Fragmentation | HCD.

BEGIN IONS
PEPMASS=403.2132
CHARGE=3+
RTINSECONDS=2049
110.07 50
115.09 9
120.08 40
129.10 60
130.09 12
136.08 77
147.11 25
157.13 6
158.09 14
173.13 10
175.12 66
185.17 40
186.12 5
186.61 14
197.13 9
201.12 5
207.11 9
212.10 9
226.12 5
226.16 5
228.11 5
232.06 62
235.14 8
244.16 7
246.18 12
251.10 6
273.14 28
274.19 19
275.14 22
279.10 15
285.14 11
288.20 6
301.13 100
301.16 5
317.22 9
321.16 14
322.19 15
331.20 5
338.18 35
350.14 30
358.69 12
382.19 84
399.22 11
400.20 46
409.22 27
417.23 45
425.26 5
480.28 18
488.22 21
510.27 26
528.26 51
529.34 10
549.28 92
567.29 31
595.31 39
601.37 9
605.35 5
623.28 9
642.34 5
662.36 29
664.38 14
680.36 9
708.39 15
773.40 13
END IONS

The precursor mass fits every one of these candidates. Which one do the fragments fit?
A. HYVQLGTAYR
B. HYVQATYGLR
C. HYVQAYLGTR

A

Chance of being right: 99%
Matched peaks: 110.07 = immonium H, 136.08 = immonium Y, 158.09 = y1-17, 175.12 = y1, 273.14 = a2, 275.14 = y5-18^2, 301.13 = b2, 321.16 = y2-17, 338.18 = y2, 382.19 = b3-18, 400.20 = b3, 409.22 = y3, 510.27 = y4, 528.26 = b4, 549.28 = y5-18, 567.29 = y5, 662.36 = y6-18